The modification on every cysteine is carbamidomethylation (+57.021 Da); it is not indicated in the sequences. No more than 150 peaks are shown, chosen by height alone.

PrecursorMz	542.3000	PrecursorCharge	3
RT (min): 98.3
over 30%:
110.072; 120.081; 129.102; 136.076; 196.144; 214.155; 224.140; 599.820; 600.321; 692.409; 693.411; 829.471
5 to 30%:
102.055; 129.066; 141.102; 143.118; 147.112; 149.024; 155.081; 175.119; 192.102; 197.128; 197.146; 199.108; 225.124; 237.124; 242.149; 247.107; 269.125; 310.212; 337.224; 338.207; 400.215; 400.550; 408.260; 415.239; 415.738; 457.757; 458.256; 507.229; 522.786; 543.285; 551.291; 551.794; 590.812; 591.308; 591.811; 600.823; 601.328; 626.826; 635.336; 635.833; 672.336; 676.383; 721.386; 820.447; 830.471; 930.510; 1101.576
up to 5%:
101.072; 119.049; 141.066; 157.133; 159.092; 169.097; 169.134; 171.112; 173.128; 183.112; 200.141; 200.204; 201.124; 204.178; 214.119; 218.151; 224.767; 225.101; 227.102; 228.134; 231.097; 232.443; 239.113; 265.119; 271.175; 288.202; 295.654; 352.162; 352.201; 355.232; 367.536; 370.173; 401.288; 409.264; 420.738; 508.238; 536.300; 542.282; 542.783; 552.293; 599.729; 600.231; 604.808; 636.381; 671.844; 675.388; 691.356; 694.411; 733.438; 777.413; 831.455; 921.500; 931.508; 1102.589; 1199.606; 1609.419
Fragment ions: 175.119 [y1] | 288.202 [y2] | 401.288 [y3] | 692.409 [y6] | 829.471 [y7] | 415.239 [y7(2+)] | 930.510 [y8] | 522.786 [y9(2+)] | 1101.576 [y10] | 551.291 [y10(2+)] | 599.820 [y11(2+)] | 635.336 [y12(2+)] | 242.149 [b2] | 355.232 [b3] | 271.175 [y2-17] | 675.388 [y6-17] | 590.812 [y11-18(2+)] | 591.308 [y11-17(2+)] | 626.826 [y12-17(2+)] | 224.140 [b2-18] | 225.124 [b2-17] | 337.224 [b3-18] | 338.207 [b3-17] | 408.260 [b4-18] | 676.383 [b7-18] | 777.413 [b8-18] | 101.072 [a1] | 214.155 [a2] | 536.300 [prec-17(3+)] | 141.102 [internal AP-28] | 155.081 [internal PG] | 169.097 [internal AP] | 239.113 [internal TH] | 269.125 [internal PGN] | 370.173 [internal PGNT] | 507.229 [internal PGNTH] | 110.072 [imm(H)] | 120.081 [imm(F)] | 409.264 [b4-18 13C] | 415.738 [y7(2+) 13C] | 508.238 [internal PGNTH 13C] | 551.794 [y10(2+) 13C] | 552.293 [y10(2+) 13C2] | 591.811 [y11-17(2+) 13C] | 600.321 [y11(2+) 13C] | 600.823 [y11(2+) 13C2] | 601.328 [y11(2+) 13C3] | 635.833 [y12(2+) 13C] | 693.411 [y6 13C] | 694.411 [y6 13C2] | 830.471 [y7 13C] | 931.508 [y8 13C] | 1102.589 [y10 13C]
Candidate: QLLAPGNTHGSFLIR as its M+1 isotope
Assignment confidence: probable, 90%
Chemical formula: C73H118N22O20
Monoisotopic mass: 1622.8893 Da
Source protein: Tyrosine-protein kinase Lck (LCK, P06239)
Location: 140-154
Species: Homo sapiens

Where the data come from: In terms of species, the sample is from Homo sapiens. Sample details: material: peripheral blood mononuclear cells; treatment: inflammatory stimulation plus dexamethasone; extract: cytoplasmic proteins. The sample was digested using trypsin. Method used for fragmentation: HCD.